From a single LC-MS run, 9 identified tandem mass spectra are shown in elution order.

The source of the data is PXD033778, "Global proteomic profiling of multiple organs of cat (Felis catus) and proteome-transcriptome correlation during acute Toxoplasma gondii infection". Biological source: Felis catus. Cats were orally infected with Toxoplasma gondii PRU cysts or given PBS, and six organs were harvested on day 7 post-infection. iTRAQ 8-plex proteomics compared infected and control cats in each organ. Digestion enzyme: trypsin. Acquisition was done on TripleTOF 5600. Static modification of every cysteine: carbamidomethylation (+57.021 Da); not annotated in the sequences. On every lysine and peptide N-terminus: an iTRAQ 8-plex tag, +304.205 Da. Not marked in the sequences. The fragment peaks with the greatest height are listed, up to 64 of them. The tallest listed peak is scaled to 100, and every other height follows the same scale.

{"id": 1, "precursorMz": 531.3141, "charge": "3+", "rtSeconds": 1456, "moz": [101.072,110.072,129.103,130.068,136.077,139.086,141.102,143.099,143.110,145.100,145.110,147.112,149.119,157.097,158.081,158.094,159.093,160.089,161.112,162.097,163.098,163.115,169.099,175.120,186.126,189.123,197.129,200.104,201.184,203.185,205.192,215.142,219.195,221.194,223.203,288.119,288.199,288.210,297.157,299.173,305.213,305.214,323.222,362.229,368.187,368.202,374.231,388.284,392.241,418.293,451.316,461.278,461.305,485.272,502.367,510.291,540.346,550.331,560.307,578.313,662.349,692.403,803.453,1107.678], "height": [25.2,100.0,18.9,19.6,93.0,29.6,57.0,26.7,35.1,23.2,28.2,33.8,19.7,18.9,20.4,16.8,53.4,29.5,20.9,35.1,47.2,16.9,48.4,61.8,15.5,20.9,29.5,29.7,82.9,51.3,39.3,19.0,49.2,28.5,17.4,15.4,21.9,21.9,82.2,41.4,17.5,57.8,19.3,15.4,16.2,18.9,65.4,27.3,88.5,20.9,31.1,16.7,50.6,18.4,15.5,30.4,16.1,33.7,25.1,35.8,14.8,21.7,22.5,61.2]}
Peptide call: SWPKPAQAV, probability 98%
Error: -8.7 ppm | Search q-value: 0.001 | From protein: Hydroxysteroid 17-beta dehydrogenase 6 (HSD17B6, A0ABI7X751) | Observed mass: 1590.920 Da
Explained peaks: 101.072 imm. Q; 159.093 imm. W; 189.123 y2; 299.173 y3-H2O; 305.213 tag ion; 392.241 b1; 485.272 y5; 550.331 a2; 560.307 b2-H2O; 1107.678 b4

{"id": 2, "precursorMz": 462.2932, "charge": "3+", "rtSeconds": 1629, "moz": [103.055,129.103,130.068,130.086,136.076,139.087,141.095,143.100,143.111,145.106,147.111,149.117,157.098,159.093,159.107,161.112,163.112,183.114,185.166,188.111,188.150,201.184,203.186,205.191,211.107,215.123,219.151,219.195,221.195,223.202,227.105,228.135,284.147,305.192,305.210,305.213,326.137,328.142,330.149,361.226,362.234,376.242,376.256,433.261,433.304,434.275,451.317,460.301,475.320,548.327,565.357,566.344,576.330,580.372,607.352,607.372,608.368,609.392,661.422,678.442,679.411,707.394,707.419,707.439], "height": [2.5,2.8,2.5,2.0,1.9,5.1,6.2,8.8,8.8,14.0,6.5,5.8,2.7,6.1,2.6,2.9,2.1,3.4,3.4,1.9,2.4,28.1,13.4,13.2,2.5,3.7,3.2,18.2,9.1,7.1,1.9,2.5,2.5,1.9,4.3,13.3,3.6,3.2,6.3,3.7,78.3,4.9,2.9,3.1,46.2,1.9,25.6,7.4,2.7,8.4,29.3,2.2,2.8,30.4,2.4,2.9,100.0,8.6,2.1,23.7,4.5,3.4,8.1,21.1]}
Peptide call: GVFVLNK, probability 95%
Error: -8.8 ppm | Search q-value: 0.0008 | Observed mass: 1383.858 Da
Explained peaks: 228.135 internal-LN; 305.210 tag ion; 362.234 b1; 433.304 a2; 451.317 y1; 548.327 y2-NH3; 565.357 y2; 580.372 a3; 608.368 b3; 661.422 y3-NH3; 678.442 y3; 707.439 b4

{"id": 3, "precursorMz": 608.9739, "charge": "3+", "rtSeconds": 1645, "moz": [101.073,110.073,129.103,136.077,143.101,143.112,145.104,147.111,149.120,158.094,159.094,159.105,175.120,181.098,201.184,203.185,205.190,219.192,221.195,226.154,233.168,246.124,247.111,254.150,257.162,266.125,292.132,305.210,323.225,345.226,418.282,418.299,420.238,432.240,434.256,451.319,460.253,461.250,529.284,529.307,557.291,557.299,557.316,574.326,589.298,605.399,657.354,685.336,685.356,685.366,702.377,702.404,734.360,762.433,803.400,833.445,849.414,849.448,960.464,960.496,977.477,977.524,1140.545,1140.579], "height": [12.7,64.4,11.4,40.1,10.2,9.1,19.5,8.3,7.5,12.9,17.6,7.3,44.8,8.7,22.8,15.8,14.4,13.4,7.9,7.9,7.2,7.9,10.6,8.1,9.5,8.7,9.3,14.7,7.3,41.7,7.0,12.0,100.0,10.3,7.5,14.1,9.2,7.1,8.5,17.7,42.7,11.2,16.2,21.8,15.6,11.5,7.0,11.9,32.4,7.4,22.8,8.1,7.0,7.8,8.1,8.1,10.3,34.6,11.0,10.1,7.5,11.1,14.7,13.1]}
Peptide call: DHQYQFLEDAVR, probability 99%
Error: -6.0 ppm | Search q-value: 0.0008 | From protein: Tripartite motif containing 28 (TRIM28, A0ABI8AP92) | Observed mass: 1823.900 Da
Explained peaks: 110.073 imm. H; 136.077 imm. Y; 158.094 y1-NH3; 175.120 y1; 257.162 y2-NH3; 266.125 internal-HQ; 292.132 internal-QY; 345.226 y3; 420.238 b1; 460.253 y4; 529.307 a2; 557.299 b2; 589.298 y5; 657.354 a3; 685.356 b3; 702.377 y6; 849.448 y7; 960.464 y8-NH3; 977.524 y8; 1140.579 y9

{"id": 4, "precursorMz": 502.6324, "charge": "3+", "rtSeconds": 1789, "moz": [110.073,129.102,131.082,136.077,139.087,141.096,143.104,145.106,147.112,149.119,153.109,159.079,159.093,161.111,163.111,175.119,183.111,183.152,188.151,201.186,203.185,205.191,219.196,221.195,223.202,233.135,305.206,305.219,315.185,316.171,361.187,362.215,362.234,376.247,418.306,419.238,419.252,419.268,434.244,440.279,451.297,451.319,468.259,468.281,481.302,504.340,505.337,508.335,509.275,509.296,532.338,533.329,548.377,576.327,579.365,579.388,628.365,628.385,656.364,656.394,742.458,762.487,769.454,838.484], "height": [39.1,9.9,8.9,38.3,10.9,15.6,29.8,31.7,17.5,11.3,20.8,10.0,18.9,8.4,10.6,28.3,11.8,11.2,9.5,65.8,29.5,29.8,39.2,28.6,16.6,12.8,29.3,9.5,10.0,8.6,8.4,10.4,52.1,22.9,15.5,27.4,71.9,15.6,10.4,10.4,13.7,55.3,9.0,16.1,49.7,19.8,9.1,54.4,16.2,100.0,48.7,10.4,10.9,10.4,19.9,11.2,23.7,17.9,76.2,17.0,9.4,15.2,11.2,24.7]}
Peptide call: GFFLSAAGK, probability 99%
Error: -7.3 ppm | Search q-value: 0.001 | From protein: tRNA-splicing endonuclease subunit Sen34 (TSEN34, A0ABI8AN09) | Observed mass: 1504.875 Da
Explained peaks: 362.234 b1; 451.319 y1; 481.302 a2; 508.335 y2; 509.296 b2; 579.388 y3; 628.385 a3; 656.364 b3; 769.454 b4; 838.484 b5-H2O

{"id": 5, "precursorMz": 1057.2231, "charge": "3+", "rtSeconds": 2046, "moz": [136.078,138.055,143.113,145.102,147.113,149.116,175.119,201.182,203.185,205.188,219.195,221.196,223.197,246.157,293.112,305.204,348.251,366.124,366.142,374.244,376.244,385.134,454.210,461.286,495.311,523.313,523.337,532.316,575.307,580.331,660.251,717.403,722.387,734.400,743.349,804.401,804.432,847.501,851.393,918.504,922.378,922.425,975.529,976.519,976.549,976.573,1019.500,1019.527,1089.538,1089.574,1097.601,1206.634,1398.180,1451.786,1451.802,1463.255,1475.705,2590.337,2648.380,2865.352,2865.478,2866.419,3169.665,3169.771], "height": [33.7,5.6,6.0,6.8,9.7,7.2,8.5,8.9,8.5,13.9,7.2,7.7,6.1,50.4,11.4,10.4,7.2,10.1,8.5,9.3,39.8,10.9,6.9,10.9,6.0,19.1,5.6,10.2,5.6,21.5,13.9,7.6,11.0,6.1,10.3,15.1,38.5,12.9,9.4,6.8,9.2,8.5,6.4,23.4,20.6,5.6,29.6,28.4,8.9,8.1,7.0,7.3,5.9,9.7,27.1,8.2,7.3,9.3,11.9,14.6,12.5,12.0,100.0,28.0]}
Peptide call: AFGPGLEPTGCIVDKPAEFTIDAR, probability 99%
Error: -8.3 ppm | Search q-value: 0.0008 | From protein: Calponin-homology (CH) domain-containing protein (FLNC, A0ABI7X0H7) | Observed mass: 3168.647 Da
Explained peaks: 175.119 y1; 246.157 y2; 348.251 a1; 376.244 b1; 523.313 b2; 575.307 y5; 580.331 b3; 717.403 y10-H2O++; 722.387 y6; 734.400 b5; 847.501 b6; 976.549 b7; 1019.527 y9; 1451.802 y10; 2590.337 y21; 3169.665 precursor

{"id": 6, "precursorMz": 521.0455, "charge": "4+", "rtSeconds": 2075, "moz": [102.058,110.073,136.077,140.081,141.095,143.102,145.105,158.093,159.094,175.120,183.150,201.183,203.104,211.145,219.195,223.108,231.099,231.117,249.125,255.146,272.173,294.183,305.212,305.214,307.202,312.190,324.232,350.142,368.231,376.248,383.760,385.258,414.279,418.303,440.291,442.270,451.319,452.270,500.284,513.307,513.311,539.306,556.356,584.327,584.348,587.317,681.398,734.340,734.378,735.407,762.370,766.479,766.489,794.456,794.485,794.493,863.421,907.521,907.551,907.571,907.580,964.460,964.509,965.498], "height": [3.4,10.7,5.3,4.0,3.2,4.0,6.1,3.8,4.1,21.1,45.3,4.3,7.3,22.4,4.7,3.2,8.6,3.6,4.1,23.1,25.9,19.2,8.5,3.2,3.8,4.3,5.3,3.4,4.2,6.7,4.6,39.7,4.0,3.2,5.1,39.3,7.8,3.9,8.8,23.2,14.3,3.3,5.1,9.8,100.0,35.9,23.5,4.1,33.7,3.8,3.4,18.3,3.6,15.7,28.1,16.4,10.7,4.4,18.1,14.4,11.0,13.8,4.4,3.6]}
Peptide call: HAAPILPITEFSDIPR, probability 99%
Error: -4.6 ppm | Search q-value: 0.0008 | From protein: Thymopoietin (TMPO, A0ABI7Z763) | Observed mass: 2080.153 Da
Explained peaks: 110.073 imm. H; 158.093 y1-NH3; 175.120 y1; 183.150 internal-PI-CO; 203.104 internal-TE-CO; 211.145 internal-PI; 231.099 internal-TE; 255.146 y2-NH3; 272.173 y2; 294.183 internal-PIT-H2O; 305.214 tag ion; 312.190 internal-PIT; 368.231 y3-NH3; 385.258 y3; 414.279 a1; 442.270 b1; 500.284 y4; 513.307 b2; 556.356 a3; 584.348 b3; 587.317 y5; 681.398 b4; 734.378 y6; 766.489 a5; 794.485 b5; 863.421 y7; 907.571 b6; 964.460 y8

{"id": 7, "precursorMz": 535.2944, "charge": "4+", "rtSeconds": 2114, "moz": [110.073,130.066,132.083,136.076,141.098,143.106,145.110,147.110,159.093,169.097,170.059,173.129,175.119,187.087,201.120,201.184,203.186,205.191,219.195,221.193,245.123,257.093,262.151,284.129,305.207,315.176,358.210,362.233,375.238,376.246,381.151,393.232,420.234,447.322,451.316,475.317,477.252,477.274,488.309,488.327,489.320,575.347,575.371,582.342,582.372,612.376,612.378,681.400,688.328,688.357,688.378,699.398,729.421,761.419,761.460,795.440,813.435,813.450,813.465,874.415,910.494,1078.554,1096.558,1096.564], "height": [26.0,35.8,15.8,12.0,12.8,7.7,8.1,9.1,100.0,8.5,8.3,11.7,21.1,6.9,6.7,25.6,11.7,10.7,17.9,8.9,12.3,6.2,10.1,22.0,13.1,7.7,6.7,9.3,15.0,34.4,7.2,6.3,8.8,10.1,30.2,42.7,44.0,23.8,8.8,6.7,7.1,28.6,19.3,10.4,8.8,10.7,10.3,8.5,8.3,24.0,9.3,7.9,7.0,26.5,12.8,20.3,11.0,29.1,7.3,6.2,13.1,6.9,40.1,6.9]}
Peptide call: AVHSNPADPALWSLLSR, probability 99%
Error: -4.8 ppm | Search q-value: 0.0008 | From protein: Tetratricopeptide repeat domain 37 (TTC37, A0ABI7WRS7) | Observed mass: 2137.148 Da
Explained peaks: 110.073 imm. H; 159.093 imm. W; 169.097 internal-PA; 175.119 y1; 245.123 y2-NH3; 262.151 y2; 358.210 y3-NH3; 375.238 y3; 376.246 b1; 447.322 a2; 475.317 b2; 488.327 y4; 575.347 y5; 612.378 b3; 681.400 b4-H2O; 699.398 b4; 761.419 y6; 795.440 b5-H2O; 813.450 b5; 910.494 b6; 1078.554 b8-H2O; 1096.564 b8

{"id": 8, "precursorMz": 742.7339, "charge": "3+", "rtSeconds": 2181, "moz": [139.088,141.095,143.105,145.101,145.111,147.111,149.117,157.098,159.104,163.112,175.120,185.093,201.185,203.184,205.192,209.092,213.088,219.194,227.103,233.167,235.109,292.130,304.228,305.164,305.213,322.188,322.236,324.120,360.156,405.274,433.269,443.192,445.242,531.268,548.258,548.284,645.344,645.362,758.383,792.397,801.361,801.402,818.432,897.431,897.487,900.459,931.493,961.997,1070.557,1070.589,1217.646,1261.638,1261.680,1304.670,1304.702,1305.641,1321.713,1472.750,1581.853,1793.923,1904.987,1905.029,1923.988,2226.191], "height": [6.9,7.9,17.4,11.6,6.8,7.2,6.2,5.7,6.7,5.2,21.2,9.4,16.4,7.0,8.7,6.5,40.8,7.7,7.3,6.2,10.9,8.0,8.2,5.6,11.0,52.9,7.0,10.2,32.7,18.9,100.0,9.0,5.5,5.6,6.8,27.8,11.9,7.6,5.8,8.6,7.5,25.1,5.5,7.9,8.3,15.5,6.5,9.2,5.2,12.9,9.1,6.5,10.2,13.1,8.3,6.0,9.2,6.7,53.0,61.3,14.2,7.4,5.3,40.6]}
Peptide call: QPDFISFGLVGGRPEFR, probability 90%
Error: -4.5 ppm | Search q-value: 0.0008 | From protein: Heparan sulfate proteoglycan 2 (HSPG2, A0ABI8AJX6) | Observed mass: 2225.180 Da
Explained peaks: 157.098 internal-VG; 175.120 y1; 185.093 internal-PD-CO; 209.092 internal-PE-H2O; 213.088 internal-PD; 227.103 internal-PE; 235.109 internal-SF; 292.130 internal-SFG; 305.164 y2-NH3; 305.213 tag ion; 322.188 y2; 360.156 internal-PDF; 405.274 a1; 433.269 b1; 548.284 y4; 645.344 b3; 801.402 y7-NH3; 818.432 y7; 897.487 y16++; 900.459 y8-NH3; 1070.589 y10-NH3; 1217.646 y11-NH3; 1304.670 y12-NH3; 1321.713 y12; 1581.853 y14; 1793.923 y16; 1905.029 b15; 2226.191 precursor

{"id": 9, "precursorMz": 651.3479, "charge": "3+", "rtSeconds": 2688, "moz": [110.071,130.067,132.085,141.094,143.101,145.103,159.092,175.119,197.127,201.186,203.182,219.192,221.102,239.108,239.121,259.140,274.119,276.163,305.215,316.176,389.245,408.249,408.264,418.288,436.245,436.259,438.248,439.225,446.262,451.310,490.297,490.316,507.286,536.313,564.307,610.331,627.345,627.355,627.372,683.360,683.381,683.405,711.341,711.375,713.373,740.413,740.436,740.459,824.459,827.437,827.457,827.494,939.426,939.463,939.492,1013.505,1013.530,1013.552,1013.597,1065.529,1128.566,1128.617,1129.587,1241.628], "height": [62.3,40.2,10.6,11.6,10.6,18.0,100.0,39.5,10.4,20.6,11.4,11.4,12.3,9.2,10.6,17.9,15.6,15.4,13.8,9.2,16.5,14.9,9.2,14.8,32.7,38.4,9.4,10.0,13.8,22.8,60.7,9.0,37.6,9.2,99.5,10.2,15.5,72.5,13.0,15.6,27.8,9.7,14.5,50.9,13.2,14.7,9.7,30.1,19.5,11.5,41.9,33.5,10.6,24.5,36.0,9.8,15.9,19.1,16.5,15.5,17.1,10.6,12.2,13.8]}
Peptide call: MAGFLDWSLHTLTR, probability 99%
Error: -3.8 ppm | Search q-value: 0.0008 | From protein: Tubulin-specific chaperone D (TBCD, A0ABI7WK70) | Observed mass: 1951.022 Da
Explained peaks: 110.071 imm. H; 159.092 imm. W; 175.119 y1; 259.140 y2-NH3; 274.119 internal-WS; 276.163 y2; 389.245 y3; 408.264 a1; 436.259 b1; 439.225 internal-SLHT; 490.297 y4; 507.286 b2; 536.313 a3; 564.307 b3; 610.331 y5-NH3; 627.355 y5; 683.381 a4; 711.375 b4; 740.436 y6; 824.459 b5; 827.457 y7; 939.492 b6; 1013.552 y8; 1128.566 y9